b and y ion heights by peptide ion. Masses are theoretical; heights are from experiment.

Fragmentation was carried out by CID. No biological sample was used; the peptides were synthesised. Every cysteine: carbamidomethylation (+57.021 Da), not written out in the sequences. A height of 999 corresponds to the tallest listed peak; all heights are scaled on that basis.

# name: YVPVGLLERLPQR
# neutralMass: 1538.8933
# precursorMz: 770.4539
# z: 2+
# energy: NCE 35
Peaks
263.139 = 36 (b2)
303.178 = 32 (y2)
360.192 = 39 (b3)
400.230 = 215 (y3)
456.275 = 46 (y7 2+)
459.260 = 13 (b4)
513.314 = 352 (y4)
514.300 = 113 (b9 2+)
516.282 = 52 (b5)
541.327 = 100 (y9 2+)
590.862 = 539 (y10 2+)
619.369 = 30 (b11 2+)
629.366 = 96 (b6)
639.388 = 999 (y11 2+)
669.415 = 387 (y5)
683.398 = 81 (b12 2+)
688.922 = 147 (y12 2+)
798.458 = 93 (y6)
871.492 = 152 (b8)
911.542 = 65 (y7)
1024.626 = 53 (y8)
1027.594 = 129 (b9)
1081.648 = 62 (y9)
1140.678 = 133 (b10)
1180.716 = 71 (y10)
1237.730 = 35 (b11)
1277.769 = 135 (y11)
1365.789 = 267 (b12)
1376.837 = 52 (y12)
//

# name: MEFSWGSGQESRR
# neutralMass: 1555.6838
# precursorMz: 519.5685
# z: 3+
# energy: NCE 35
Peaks
166.114 = 2 (y2 2+)
175.119 = 9 (y1)
209.630 = 2 (y3 2+)
261.090 = 119 (b2)
274.151 = 3 (y4 2+)
331.220 = 5 (y2)
338.180 = 5 (y5 2+)
366.691 = 6 (y6 2+)
408.159 = 28 (b3)
410.207 = 18 (y7 2+)
418.252 = 6 (y3)
438.718 = 81 (y8 2+)
495.191 = 27 (b4)
531.757 = 84 (y9 2+)
547.295 = 3 (y4)
575.273 = 169 (y10 2+)
648.808 = 999 (y11 2+)
675.353 = 6 (y5)
681.270 = 6 (b5)
691.793 = 9 (b12 2+)
713.329 = 311 (y12 2+)
732.375 = 7 (y6)
738.292 = 3 (b6)
819.407 = 10 (y7)
825.324 = 2 (b7)
876.428 = 2 (y8)
882.345 = 8 (b8)
1010.404 = 8 (b9)
1139.446 = 1 (b10)
//

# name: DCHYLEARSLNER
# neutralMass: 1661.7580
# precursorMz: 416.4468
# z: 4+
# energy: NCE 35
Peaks
175.119 = 87 (y1)
207.066 = 7 (b3 2+)
209.606 = 25 (y3 2+)
266.148 = 5 (y4 2+)
276.065 = 19 (b2)
282.491 = 7 (y7 3+)
288.597 = 28 (b4 2+)
304.162 = 47 (y2)
309.664 = 5 (y5 2+)
325.505 = 11 (y8 3+)
345.139 = 87 (b5 2+)
349.156 = 13 (b8 3+)
363.200 = 46 (y9 3+)
387.714 = 283 (y6 2+)
409.661 = 9 (b6 2+)
415.861 = 2 (b10 3+)
417.554 = 2 (y10 3+)
418.204 = 4 (y3)
423.233 = 327 (y7 2+)
445.179 = 26 (b7 2+)
463.241 = 258 (y11 3+)
487.754 = 999 (y8 2+)
496.889 = 12 (b12 3+)
516.584 = 150 (y12 3+)
523.230 = 27 (b8 2+)
531.289 = 33 (y4)
544.296 = 87 (y9 2+)
566.746 = 20 (b9 2+)
576.187 = 72 (b4)
618.321 = 13 (y5)
623.288 = 12 (b10 2+)
625.828 = 27 (y10 2+)
680.309 = 9 (b11 2+)
689.271 = 35 (b5)
694.357 = 2 (y11 2+)
774.373 = 1 (y12 2+)
774.422 = 1 (y6)
818.314 = 2 (b6)
845.459 = 1 (y7)
889.351 = 1 (b7)
//

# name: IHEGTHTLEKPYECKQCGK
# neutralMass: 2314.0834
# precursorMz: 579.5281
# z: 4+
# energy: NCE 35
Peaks
182.586 = 1 (y3 2+)
204.134 = 18 (y2)
207.444 = 14 (y5 3+)
219.111 = 4 (b4 2+)
251.150 = 579 (b2)
259.461 = 10 (b7 3+)
297.156 = 9 (b8 3+)
303.802 = 3 (y7 3+)
338.164 = 215 (b6 2+)
340.170 = 7 (b9 3+)
364.165 = 51 (y3)
380.193 = 210 (b3)
382.868 = 18 (b10 3+)
388.688 = 130 (b7 2+)
390.507 = 513 (y9 3+)
390.678 = 513 (y6 2+)
415.219 = 13 (b11 3+)
433.206 = 28 (y10 3+)
437.214 = 17 (b4)
445.230 = 42 (b8 2+)
455.199 = 89 (y7 2+)
469.574 = 98 (b12 3+)
476.220 = 30 (y11 3+)
492.223 = 100 (y4)
509.751 = 66 (b9 2+)
512.588 = 86 (b13 3+)
513.915 = 47 (y12 3+)
536.731 = 42 (y8 2+)
538.262 = 115 (b5)
565.931 = 85 (b14 3+)
573.799 = 94 (b10 2+)
585.258 = 59 (y9 2+)
593.284 = 77 (y14 3+)
620.318 = 100 (y5)
622.325 = 25 (b11 2+)
645.973 = 633 (y16 3+)
649.305 = 149 (y10 2+)
675.321 = 92 (b6)
688.987 = 999 (y17 3+)
704.659 = 142 (b17 3+)
713.826 = 181 (y11 2+)
723.667 = 225 (b18 3+)
734.674 = 500 (y18 3+)
768.378 = 265 (b13 2+)
770.368 = 512 (y12 2+)
776.369 = 59 (b7)
780.349 = 75 (y6)
820.892 = 494 (y13 2+)
848.393 = 18 (b14 2+)
889.422 = 27 (y14 2+)
889.453 = 27 (b8)
909.392 = 43 (y7)
912.441 = 34 (b15 2+)
1018.495 = 44 (b9)
1056.485 = 5 (b17 2+)
1072.455 = 21 (y8)
1146.590 = 6 (b10)
1169.508 = 61 (y9)
//

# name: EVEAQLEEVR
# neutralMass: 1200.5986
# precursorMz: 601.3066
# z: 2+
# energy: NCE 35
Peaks
175.119 = 54 (y1)
229.118 = 59 (b2)
274.187 = 221 (y2)
323.182 = 1 (y5 2+)
358.161 = 57 (b3)
387.211 = 28 (y6 2+)
403.230 = 551 (y3)
422.730 = 51 (y7 2+)
429.198 = 45 (b4)
487.251 = 178 (y8 2+)
532.273 = 860 (y4)
536.785 = 16 (y9 2+)
557.257 = 88 (b5)
645.357 = 999 (y5)
670.341 = 135 (b6)
773.415 = 516 (y6)
799.383 = 106 (b7)
844.452 = 376 (y7)
928.426 = 70 (b8)
973.495 = 358 (y8)
1027.494 = 112 (b9)
1072.563 = 1 (y9)
//

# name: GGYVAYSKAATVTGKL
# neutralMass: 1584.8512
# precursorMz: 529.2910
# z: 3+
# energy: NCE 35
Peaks
159.113 = 1 (y3 2+)
259.171 = 49 (y5 2+)
260.197 = 60 (y2)
278.114 = 297 (b3)
309.695 = 171 (y6 2+)
317.218 = 411 (y3)
345.213 = 82 (y7 2+)
377.182 = 530 (b4)
380.732 = 48 (y8 2+)
413.708 = 107 (b8 2+)
418.266 = 793 (y4)
444.779 = 113 (y9 2+)
448.219 = 502 (b5)
449.227 = 249 (b9 2+)
484.745 = 468 (b10 2+)
488.295 = 151 (y10 2+)
517.334 = 969 (y5)
535.269 = 98 (b11 2+)
569.827 = 303 (y11 2+)
584.803 = 577 (b12 2+)
605.346 = 946 (y12 2+)
611.282 = 202 (b6)
618.382 = 406 (y6)
635.327 = 999 (b13 2+)
654.880 = 427 (y13 2+)
689.419 = 107 (y7)
698.314 = 88 (b7)
727.886 = 910 (b15 2+)
736.411 = 107 (y14 2+)
760.456 = 90 (y8)
764.922 = 10 (y15 2+)
826.409 = 53 (b8)
888.551 = 8 (y9)
897.446 = 90 (b9)
968.484 = 127 (b10)
975.583 = 1 (y10)
1069.531 = 50 (b11)
1168.600 = 36 (b12)
1269.647 = 13 (b13)
1326.669 = 8 (b14)
//

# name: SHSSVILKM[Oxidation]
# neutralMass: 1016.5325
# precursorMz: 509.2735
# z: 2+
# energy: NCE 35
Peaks
166.053 = 228 (y1)
200.085 = 2 (b4 2+)
225.098 = 787 (b2)
260.662 = 3 (y4 2+)
294.148 = 496 (y2)
312.130 = 222 (b3)
399.162 = 37 (b4)
407.232 = 250 (y3)
426.751 = 73 (b8 2+)
465.758 = 126 (y8 2+)
498.231 = 134 (b5)
520.316 = 178 (y4)
611.315 = 280 (b6)
619.385 = 58 (y5)
706.417 = 624 (y6)
724.399 = 494 (b7)
793.449 = 999 (y7)
852.494 = 390 (b8)
//

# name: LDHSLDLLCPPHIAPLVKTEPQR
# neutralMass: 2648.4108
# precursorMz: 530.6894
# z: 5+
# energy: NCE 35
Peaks
175.119 = 26 (y1)
227.108 = 39 (b4 2+)
229.118 = 24 (b2)
253.477 = 23 (y6 3+)
265.140 = 3 (y4 2+)
283.650 = 4 (b5 2+)
286.500 = 9 (y7 3+)
303.178 = 19 (y2)
315.664 = 13 (y5 2+)
324.194 = 10 (y8 3+)
341.164 = 84 (b6 2+)
356.545 = 21 (y9 3+)
366.177 = 20 (b3)
379.711 = 22 (y6 2+)
397.706 = 46 (b7 2+)
400.230 = 66 (y3)
417.919 = 40 (y11 3+)
429.246 = 25 (y7 2+)
453.209 = 45 (b4)
454.248 = 70 (b8 2+)
463.605 = 173 (y12 3+)
495.956 = 132 (y13 3+)
504.594 = 90 (b13 3+)
534.263 = 10 (b9 2+)
534.314 = 10 (y9 2+)
560.624 = 19 (b15 3+)
566.293 = 39 (b5)
569.833 = 53 (y10 2+)
581.651 = 999 (y15 3+)
582.790 = 128 (b10 2+)
626.375 = 68 (y11 2+)
630.321 = 108 (y5)
631.316 = 73 (b11 2+)
631.341 = 73 (b17 3+)
657.040 = 178 (y17 3+)
681.320 = 180 (b6)
694.904 = 57 (y12 2+)
699.845 = 20 (b12 2+)
707.722 = 13 (b19 3+)
733.077 = 18 (y19 3+)
743.430 = 41 (y13 2+)
750.737 = 18 (b20 3+)
756.387 = 14 (b13 2+)
758.416 = 19 (y6)
791.906 = 135 (b14 2+)
791.957 = 135 (y14 2+)
794.404 = 133 (b7)
807.774 = 12 (y21 3+)
825.774 = 17 (b22 3+)
840.432 = 3 (b15 2+)
846.116 = 10 (y22 3+)
857.484 = 7 (y7)
871.972 = 8 (y15 2+)
896.974 = 31 (b16 2+)
907.488 = 18 (b8)
928.514 = 33 (y16 2+)
946.509 = 16 (b17 2+)
1010.556 = 2 (b18 2+)
1067.519 = 3 (b9)
1067.621 = 3 (y9)
1125.601 = 2 (b20 2+)
1268.671 = 1 (y22 2+)
//